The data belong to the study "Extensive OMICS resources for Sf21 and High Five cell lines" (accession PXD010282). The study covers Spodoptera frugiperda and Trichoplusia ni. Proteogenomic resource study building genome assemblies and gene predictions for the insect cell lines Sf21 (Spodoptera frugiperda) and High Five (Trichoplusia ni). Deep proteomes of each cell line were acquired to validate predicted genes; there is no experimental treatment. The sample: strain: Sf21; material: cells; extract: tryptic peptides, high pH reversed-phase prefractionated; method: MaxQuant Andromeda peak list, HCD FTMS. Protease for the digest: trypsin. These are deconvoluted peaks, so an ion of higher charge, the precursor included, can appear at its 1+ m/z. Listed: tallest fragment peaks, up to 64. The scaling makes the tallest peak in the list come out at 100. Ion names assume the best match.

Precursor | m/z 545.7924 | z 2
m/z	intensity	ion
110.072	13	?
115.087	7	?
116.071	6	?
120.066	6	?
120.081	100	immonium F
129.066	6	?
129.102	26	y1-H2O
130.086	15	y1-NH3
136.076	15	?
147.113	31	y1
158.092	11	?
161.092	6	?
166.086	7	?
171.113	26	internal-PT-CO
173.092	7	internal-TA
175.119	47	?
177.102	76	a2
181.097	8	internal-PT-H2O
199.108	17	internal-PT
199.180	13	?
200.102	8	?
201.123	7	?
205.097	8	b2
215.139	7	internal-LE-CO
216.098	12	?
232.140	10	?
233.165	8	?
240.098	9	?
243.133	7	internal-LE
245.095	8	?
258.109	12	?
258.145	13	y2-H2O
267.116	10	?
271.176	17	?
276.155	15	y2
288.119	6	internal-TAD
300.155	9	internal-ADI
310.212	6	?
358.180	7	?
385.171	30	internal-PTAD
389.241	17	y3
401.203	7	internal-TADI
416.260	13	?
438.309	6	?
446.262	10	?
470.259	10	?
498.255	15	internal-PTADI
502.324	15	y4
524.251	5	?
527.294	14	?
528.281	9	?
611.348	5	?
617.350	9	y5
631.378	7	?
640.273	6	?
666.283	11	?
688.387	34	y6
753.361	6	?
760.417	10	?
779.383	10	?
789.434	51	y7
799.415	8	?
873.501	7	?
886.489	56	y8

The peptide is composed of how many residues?
Peptide length = 10 residues.

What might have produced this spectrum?
GFPTADILEK (prob. 99%)

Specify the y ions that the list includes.
y1, y2, y3, y4, y5, y6, y7 and y8.

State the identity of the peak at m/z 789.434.
Peak m/z 789.434 -> y7: the last 7 residues (TADILEK), charge 1+.